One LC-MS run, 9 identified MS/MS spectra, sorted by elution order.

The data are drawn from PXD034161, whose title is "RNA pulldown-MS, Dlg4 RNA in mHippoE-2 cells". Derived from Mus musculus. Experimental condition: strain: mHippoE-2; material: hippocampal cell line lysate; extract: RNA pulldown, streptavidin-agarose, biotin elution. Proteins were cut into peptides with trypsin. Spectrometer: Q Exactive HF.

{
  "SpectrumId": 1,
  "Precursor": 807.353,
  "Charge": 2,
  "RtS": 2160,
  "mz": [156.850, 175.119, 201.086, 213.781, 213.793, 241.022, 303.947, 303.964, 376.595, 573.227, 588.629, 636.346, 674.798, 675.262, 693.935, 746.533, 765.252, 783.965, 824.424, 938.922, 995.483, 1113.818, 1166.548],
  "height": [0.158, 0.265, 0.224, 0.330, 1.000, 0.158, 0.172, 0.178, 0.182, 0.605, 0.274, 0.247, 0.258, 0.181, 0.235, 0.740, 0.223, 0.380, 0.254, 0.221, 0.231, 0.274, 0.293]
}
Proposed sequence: AESC(cam)GNGNSTGYQIR, 0.90
Modified residues: carbamidomethylation on C4
Formula: C63H100N22O26S
Calculated mass: 1612.6900 Da
Matched intensity: 21%
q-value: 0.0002
Protein: ATP-dependent DNA/RNA helicase DHX36 (Dhx36, Q8VHK9)
Precursor neutral mass: 1612.691 Da
Ions assigned:
y1: 175.119
b2: 201.086
y5: 636.346
y7: 824.424
y9: 995.483
y11: 1166.548

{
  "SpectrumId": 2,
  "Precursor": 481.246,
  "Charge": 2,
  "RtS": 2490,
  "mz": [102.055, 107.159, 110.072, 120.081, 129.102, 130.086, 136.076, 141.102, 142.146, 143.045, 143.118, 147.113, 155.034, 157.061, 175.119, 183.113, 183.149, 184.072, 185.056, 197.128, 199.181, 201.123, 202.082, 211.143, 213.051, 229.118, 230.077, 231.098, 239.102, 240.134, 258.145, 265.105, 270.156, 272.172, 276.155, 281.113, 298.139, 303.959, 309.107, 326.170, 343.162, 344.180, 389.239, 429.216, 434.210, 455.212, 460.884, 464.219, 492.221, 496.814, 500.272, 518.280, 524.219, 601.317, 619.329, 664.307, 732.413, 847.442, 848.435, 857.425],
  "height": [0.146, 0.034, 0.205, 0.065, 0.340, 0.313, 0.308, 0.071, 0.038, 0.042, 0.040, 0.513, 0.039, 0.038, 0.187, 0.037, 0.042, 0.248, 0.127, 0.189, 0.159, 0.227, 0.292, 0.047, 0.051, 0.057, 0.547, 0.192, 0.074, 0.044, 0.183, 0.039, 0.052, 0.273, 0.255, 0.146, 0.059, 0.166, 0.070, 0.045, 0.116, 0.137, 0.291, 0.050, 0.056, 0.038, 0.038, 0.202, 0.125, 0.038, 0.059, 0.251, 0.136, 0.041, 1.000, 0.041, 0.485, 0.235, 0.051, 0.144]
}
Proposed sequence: NDLTEIEK, 0.99
Modified residues: none
Formula: C40H68N10O17
Calculated mass: 960.4764 Da
Matched intensity: 61%
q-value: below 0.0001
Protein: Proteasome activator complex subunit 4 (Psme4, Q5SSW2)
Precursor neutral mass: 960.477 Da
Ions assigned:
E immonium: 102.055
y1-H2O: 129.102
y1-NH3: 130.086
y1: 147.113
int. DL-CO: 201.123
a2: 202.082
b2-NH3: 213.051
int. DL: 229.118
b2: 230.077
int. TE: 231.098
y2-H2O: 258.145
y2: 276.155
int. LTE-H2O: 326.170
b3: 343.162
int. LTE: 344.180
y3: 389.239
y4-H2O: 500.272
y4: 518.280
y5-H2O: 601.317
y5: 619.329
y6: 732.413
y7: 847.442

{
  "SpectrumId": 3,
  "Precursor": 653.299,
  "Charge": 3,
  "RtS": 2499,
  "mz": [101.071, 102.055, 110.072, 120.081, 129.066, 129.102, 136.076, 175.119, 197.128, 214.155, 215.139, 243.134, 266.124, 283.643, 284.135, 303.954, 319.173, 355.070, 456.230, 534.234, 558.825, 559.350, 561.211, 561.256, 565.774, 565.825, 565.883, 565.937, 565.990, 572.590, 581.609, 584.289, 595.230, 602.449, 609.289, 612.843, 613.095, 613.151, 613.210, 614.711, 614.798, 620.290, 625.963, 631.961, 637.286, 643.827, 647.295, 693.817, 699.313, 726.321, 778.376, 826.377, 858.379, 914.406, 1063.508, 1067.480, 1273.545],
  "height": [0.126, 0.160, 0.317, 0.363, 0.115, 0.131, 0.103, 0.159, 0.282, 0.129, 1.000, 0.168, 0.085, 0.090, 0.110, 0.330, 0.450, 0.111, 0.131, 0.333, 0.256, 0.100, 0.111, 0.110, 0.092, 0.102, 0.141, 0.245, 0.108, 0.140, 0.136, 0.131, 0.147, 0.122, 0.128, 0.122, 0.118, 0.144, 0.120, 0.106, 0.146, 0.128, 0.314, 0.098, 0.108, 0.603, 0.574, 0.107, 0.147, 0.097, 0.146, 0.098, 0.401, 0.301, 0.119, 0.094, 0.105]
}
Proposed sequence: EIAGHIM(ox)EFSQDQHGSR, 0.90
Modified residues: oxidation on M7
Formula: C81H124N26O29S
Calculated mass: 1956.8748 Da
Matched intensity: 47%
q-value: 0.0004
Protein: Pumilio homolog 1 (Pum1, Q80U78)
Precursor neutral mass: 1956.875 Da
Ions assigned:
Q immonium: 101.071
a1: 102.055
H immonium: 110.072
F immonium: 120.081
int. AG: 129.066
y1: 175.119
a2: 215.139
b2: 243.134
int. QH: 266.124
y5-H2O 2+: 283.643
y5-NH3 2+: 284.135
y3: 319.173
y4: 456.230
y15 3+: 572.590
y5: 584.289
precursor-CH4SO 3+: 631.961
precursor-H2O 3+: 647.295
y6: 699.313
y15-CH4SO 2+: 826.377
y15 2+: 858.379
y8: 914.406

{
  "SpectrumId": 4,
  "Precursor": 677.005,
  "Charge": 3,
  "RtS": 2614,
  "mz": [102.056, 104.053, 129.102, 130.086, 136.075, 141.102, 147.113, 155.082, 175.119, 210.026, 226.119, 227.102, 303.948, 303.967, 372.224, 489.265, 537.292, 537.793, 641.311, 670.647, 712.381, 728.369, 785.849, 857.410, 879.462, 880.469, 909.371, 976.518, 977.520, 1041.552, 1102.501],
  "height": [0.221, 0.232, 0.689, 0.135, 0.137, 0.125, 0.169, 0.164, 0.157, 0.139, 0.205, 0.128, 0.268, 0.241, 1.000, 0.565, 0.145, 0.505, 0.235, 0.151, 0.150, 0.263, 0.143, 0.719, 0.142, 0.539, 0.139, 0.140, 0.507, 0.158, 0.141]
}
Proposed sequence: KSPLIESTANMENNQPQK, 0.90
Modified residues: none
Formula: C84H141N25O31S
Calculated mass: 2027.9946 Da
Matched intensity: 43%
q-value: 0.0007
Protein: Protein phosphatase 1 regulatory subunit 12A (Ppp1r12a, Q9DBR7)
Precursor neutral mass: 2027.993 Da
Ions assigned:
E immonium: 102.056
M immonium: 104.053
y1-H2O: 129.102
y1-NH3: 130.086
y1: 147.113
y3: 372.224
y6: 728.369
y7: 857.410
b10: 1041.552
y9: 1102.501

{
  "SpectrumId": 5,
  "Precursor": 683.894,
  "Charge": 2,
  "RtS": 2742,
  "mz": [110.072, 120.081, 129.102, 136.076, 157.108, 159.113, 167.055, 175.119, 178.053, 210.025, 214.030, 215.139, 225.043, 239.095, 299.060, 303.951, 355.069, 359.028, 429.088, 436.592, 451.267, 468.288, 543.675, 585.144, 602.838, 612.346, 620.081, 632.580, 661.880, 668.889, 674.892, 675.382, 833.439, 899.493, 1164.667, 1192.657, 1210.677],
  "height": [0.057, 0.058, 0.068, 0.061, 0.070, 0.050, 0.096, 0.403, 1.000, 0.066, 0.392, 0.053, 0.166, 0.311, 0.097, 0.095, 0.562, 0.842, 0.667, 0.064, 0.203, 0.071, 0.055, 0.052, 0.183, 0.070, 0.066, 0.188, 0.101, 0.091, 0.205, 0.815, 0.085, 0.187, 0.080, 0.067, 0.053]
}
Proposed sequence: RSTSPIIGSPPVR, 0.90
Modified residues: none
Formula: C59H103N19O18
Calculated mass: 1365.7728 Da
Matched intensity: 29%
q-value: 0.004
Protein: Protein PAT1 homolog 1 (Patl1, Q3TC46)
Precursor neutral mass: 1365.773 Da
Ions assigned:
y1-H2O: 157.108
y1: 175.119
y4-NH3: 451.267
y4: 468.288
y6: 612.346
precursor-H2O 2+: 674.892
precursor-NH3 2+: 675.382
b9: 899.493
a12: 1164.667
b12: 1192.657
y12: 1210.677

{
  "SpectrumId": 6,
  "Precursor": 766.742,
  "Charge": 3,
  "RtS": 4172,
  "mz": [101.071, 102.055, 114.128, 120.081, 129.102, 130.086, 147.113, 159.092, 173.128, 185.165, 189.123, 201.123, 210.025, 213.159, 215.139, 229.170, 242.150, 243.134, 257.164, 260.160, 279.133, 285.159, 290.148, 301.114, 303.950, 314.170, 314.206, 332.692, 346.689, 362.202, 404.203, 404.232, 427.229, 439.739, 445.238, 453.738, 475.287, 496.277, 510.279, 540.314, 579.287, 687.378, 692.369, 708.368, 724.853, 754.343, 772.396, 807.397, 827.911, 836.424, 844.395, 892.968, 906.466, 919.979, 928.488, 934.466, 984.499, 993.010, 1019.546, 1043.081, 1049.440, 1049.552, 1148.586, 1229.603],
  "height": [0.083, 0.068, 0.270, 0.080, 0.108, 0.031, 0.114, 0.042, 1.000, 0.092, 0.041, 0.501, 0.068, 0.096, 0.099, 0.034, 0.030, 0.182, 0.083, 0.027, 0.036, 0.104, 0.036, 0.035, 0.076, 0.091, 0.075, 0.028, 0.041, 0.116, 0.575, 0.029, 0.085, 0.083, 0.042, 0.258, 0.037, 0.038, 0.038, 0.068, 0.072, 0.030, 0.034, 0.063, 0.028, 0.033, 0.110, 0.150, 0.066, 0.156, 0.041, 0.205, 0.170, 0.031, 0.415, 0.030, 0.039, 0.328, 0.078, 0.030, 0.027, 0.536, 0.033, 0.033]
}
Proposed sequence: TVLEALQQC(cam)RPSPELTLSQK, 0.99
Modified residues: carbamidomethylation on C9
Formula: C98H168N28O33S
Calculated mass: 2297.2049 Da
Matched intensity: 61%
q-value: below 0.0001
Protein: Endonuclease 8-like 1 (Neil1, Q8K4Q6)
Precursor neutral mass: 2297.204 Da
Ions assigned:
Q immonium: 101.071
E immonium: 102.055
y1-H2O: 129.102
y1-NH3: 130.086
y1: 147.113
a2: 173.128
int. VL-CO: 185.165
b2: 201.123
int. VL: 213.159
int. LT: 215.139
int. LQ: 242.150
int. LE: 243.134
int. LEA: 314.170
b3: 314.206
y3: 362.202
y4: 475.287
b5-H2O: 496.277
y12 2+: 708.368
y13 2+: 772.396
y14-NH3 2+: 827.911
y14 2+: 836.424
y15 2+: 892.968
y16-NH3 2+: 919.979
y16 2+: 928.488
y17-NH3 2+: 984.499
y17 2+: 993.010
y18 2+: 1049.552

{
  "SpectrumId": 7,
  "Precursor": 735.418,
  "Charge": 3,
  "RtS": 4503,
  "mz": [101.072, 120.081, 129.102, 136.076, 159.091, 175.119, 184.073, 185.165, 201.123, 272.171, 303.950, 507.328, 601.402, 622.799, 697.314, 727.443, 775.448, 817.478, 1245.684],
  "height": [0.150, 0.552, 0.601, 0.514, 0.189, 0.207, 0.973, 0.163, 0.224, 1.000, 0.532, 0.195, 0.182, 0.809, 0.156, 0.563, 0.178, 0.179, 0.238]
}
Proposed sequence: KPPALPNGIASSGSTVTQLIPR, 0.90
Modified residues: none
Formula: C97H166N28O30
Calculated mass: 2203.2325 Da
Matched intensity: 33%
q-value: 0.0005
Protein: Roquin-1 (Rc3h1, Q4VGL6)
Precursor neutral mass: 2203.232 Da
Ions assigned:
Q immonium: 101.072
y1: 175.119
y2: 272.171
b5: 507.328
y6: 727.443
b8: 775.448
y12: 1245.684

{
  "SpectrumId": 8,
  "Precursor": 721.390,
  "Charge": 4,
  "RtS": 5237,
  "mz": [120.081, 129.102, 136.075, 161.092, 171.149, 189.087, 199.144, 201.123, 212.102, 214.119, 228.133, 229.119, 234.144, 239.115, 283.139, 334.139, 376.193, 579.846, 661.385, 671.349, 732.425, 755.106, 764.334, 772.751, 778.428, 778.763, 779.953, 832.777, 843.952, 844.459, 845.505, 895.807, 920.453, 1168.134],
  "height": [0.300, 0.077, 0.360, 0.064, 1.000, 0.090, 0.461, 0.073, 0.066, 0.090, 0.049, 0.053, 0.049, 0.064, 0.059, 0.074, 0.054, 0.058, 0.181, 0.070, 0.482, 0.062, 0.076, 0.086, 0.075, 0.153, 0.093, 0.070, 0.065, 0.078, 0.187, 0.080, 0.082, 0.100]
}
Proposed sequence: VVTSYPNAVHKPPSGIENFLASLNLSK, 0.90
Modified residues: none
Formula: C131H208N34O39
Calculated mass: 2881.5338 Da
Matched intensity: 79%
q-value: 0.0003
Protein: 5'-3' exoribonuclease 1 (Xrn1, P97789)
Precursor neutral mass: 2881.531 Da
Ions assigned:
F immonium: 120.081
y1-H2O: 129.102
Y immonium: 136.075
int. TS-CO: 161.092
a2: 171.149
int. TS: 189.087
b2: 199.144
int. VT: 201.123
int. PN: 212.102
int. LN: 228.133
y2: 234.144
int. PNA: 283.139
y6: 661.385
y7: 732.425
y22 3+: 778.428
y22 3+ isotope: 778.763
y23 3+: 832.777
y16 2+: 843.952
y16 2+ isotope: 844.459
y8: 845.505

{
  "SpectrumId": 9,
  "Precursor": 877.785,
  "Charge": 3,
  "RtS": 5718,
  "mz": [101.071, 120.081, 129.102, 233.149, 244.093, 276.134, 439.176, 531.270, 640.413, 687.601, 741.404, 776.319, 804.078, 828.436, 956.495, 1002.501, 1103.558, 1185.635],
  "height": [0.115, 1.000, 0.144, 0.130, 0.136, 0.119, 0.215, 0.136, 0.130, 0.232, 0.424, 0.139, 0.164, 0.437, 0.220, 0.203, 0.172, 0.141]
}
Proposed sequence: GLIHAYEFAVDQLAFQSPLPVC(cam)R, 0.90
Modified residues: carbamidomethylation on C22
Formula: C121H183N31O33S
Calculated mass: 2630.3315 Da
Matched intensity: 70%
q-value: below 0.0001
Protein: F-box/WD repeat-containing protein 8 (Fbxw8, Q8BIA4)
Precursor neutral mass: 2630.333 Da
Ions assigned:
Q immonium: 101.071
F immonium: 120.081
int. DQ: 244.093
int. FQ: 276.134
y4: 531.270
y6: 741.404
y7: 828.436
y8: 956.495
b9: 1002.501
y9: 1103.558